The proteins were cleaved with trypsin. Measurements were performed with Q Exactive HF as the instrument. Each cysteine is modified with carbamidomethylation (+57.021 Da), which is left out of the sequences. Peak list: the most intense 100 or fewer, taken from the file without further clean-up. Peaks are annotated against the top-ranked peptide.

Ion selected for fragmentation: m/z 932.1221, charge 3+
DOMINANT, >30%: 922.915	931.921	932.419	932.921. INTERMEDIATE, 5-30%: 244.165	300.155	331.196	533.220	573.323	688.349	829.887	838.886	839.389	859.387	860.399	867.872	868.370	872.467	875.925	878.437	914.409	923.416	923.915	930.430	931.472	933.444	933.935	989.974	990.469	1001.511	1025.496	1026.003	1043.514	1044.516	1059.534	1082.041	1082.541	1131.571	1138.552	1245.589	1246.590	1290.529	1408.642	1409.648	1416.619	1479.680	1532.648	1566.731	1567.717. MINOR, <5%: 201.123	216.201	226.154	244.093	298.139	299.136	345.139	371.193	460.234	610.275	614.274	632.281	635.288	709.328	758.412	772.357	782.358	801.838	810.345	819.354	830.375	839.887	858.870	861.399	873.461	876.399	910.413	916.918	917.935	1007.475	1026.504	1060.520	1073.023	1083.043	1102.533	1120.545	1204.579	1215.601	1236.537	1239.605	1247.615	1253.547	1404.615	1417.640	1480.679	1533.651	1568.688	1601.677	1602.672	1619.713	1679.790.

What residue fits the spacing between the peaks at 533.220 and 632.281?
The gap amounts to 99.061; the matching residue is valine (V) at residue mass 99.068.

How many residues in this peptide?
25 residues in total.

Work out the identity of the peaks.
635.288 y5, 772.357 y6 +H, 859.387 y7 +S, 930.430 y8 +A, 1043.514 y9 +I, 1245.589 y10 +W(+15.99), 1408.642 y11 +Y, 1479.680 y12 +A, 1566.731 y13 +S, 1679.790 y14 +L, 875.925 y15^2+ +A, 989.974 y17^2+ +LD, 1025.496 y18^2+ +A, 1082.041 y19^2+ +I, 1131.571 y20^2+ +V, 1239.605 y22^2+ +DT, 533.220 b5, 632.281 b6 +V, 1073.023 y19-18^2+, 299.136 b3-18, 614.274 b6-18, 300.155 ALD internal, 345.139 TQD internal, 371.193 ALDA internal, 990.469 y17^2+ iso1, 1026.003 y18^2+ iso1, 1026.504 y18^2+ iso2, 1044.516 y9 iso1, 1082.541 y19^2+ iso1, 1083.043 y19^2+ iso2, 1246.590 y10 iso1, 1409.648 y11 iso1, 1480.679 y12 iso1

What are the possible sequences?
STQDTVIALDALSAYW(+15.99)IASHTTEER
Chance of being right: 90%

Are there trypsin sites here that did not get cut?
None present.

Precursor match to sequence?
Expected m/z 932.1225; deviation -0.4 ppm.

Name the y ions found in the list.
y5, y6, y7, y8, y9, y10, y11, y12, y13, y14, y15, y17, y18, y19, y20 and y22.